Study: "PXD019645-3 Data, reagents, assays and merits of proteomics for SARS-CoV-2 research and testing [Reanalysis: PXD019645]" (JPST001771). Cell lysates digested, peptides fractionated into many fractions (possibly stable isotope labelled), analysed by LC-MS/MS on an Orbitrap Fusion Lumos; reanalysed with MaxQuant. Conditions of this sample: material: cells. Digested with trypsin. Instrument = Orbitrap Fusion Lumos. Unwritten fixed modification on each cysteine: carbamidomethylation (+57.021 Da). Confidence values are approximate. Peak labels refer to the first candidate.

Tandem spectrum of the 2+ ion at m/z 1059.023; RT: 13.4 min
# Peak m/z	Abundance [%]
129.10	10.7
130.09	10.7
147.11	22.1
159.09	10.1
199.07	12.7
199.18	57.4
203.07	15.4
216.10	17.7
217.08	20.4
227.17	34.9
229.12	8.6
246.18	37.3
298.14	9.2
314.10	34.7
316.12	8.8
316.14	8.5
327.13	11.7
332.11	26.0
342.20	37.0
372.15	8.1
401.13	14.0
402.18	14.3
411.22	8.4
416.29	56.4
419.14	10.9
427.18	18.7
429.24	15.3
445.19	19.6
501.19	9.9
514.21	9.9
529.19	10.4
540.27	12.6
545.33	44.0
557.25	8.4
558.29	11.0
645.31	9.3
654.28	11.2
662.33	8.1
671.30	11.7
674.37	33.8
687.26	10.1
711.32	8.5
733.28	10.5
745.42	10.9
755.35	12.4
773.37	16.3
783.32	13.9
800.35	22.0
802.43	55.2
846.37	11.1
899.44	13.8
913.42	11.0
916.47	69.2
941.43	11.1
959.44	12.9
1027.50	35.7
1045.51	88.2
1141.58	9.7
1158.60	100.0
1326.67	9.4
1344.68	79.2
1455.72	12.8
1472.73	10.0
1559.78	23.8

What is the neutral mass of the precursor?
Computed: 2116.031 Da. Method: (m/z − 1.00728) × 2.

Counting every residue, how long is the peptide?
Peptide length = 19 residues.

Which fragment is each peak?
ion	m/z
y1	147.11
y2	246.18
y4	416.29
y5	545.33
y6	674.37
y8	802.43
y9	916.47
y10	1045.51
y11	1158.60
y12	1344.68
y13	1472.73
b2	227.17
b3	342.20
b4	429.24
b6	645.31
b7	773.37
b8	959.44
y1-H2O	129.10
y1-NH3	130.09
y9-NH3	899.44
y10-H2O	1027.50
y11-NH3	1141.58
y12-H2O	1326.67
y13-NH3	1455.72
b8-H2O	941.43
a2	199.18
internal SE-H2O	199.07
internal DS	203.07
internal SQ	216.10
internal SE	217.08
internal LD	229.12
internal DSE-H2O	314.10
internal DSE	332.11
internal ENGA	372.15
internal SQW	402.18
internal DSES	419.14
internal LDSE	445.19
imm(W)	159.09

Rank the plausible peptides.
LLDSESQWLENGAEEGIVK - 99%

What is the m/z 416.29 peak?
Identity of m/z 416.29: y4 - the last 4 residues (GIVK), charge 1+.

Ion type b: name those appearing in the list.
b2, b3, b4, b6, b7 and b8.

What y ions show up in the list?
y1, y2, y4, y5, y6, y8, y9, y10, y11, y12 and y13.